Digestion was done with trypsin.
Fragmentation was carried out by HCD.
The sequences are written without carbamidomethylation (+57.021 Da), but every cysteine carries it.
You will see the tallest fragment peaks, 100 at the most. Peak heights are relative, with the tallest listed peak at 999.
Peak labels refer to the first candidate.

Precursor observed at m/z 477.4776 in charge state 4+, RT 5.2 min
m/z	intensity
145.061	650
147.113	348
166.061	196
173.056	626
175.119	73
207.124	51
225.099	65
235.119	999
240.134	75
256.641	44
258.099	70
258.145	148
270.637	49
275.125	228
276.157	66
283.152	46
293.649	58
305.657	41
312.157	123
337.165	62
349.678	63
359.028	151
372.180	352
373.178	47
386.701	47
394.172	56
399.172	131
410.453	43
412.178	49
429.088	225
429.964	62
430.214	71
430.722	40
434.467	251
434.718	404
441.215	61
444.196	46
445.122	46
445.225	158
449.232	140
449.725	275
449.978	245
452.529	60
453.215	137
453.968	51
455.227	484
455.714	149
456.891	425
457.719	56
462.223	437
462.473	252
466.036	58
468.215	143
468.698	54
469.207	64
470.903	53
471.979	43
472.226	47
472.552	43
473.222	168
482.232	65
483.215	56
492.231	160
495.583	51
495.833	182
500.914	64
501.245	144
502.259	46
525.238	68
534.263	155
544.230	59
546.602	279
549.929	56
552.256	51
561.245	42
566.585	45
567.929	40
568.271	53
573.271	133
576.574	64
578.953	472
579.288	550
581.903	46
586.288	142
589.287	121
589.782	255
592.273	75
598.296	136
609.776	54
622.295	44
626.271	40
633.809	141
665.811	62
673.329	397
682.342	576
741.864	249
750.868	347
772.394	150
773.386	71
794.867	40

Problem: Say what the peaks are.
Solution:
* 147.11 = y1
* 449.23 = y4
* 586.29 = y5
* 293.65 = y5++
* 673.33 = y6
* 337.17 = y6++
* 772.39 = y7
* 386.70 = y7++
* 455.23 = y8++
* 534.26 = y10++
* 598.30 = y11++
* 633.81 = y12++
* 682.34 = y13++
* 750.87 = y14++
* 500.91 = y14+++
* 546.60 = y15+++
* 578.95 = y16+++
* 434.47 = y16++++
* 173.06 = b1
* 544.23 = b4
* 258.15 = y2-NH3
* 589.29 = y11-H2O++
* 589.78 = y11-NH3++
* 741.86 = y14-H2O++
* 412.18 = b7-NH3++
* 145.06 = a1
* 473.22 = parent-NH3++++
* 207.12 = internal-PH-CO
* 225.10 = internal-SH
* 235.12 = internal-PH
* 275.13 = internal-HH
* 372.18 = internal-PHH
* 434.72 = y16++++ isotope
* 579.29 = y16+++ isotope

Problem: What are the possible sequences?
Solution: [Carbamyl]-EPHHPAQTGHVSHSSQK (0.99)